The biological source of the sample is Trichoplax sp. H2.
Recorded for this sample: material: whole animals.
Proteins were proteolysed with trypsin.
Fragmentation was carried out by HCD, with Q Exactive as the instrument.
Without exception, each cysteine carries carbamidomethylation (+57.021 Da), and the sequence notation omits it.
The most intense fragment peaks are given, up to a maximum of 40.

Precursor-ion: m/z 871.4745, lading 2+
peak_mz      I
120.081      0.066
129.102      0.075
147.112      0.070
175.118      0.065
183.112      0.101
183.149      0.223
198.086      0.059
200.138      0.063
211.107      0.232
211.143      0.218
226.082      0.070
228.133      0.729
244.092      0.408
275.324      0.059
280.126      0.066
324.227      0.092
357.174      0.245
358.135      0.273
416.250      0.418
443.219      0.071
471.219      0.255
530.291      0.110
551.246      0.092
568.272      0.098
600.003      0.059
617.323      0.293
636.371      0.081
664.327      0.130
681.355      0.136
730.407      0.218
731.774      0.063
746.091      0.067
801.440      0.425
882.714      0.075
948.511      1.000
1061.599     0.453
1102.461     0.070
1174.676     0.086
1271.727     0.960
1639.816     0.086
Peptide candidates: {"INENPIIFALSNPTAK": 0.99}
Calculated monoisotopic mass: 1740.9410 Da | Mass error: -3.8 ppm | Order not fixed by the main ion series: I1-N2, P13-A15
Annotation: y1 147.112; y4 416.250; y5 530.291; y6 617.323; y7 730.407; y8 801.440; y9 948.511; y10 1061.599; y11 1174.676; y12 1271.727; y12²⁺ 636.371; b2 228.133; b3 357.174; b4 471.219; b5 568.272; b6 681.355; y1-H2O 129.102; b2-NH3 211.107; b5-NH3 551.246; b6-NH3 664.327; a2 200.138; internal PI-CO 183.149; internal PI 211.143; internal NE-H2O 226.082; internal NE 244.092; internal PII 324.227; internal NEN 358.135; immonium F 120.081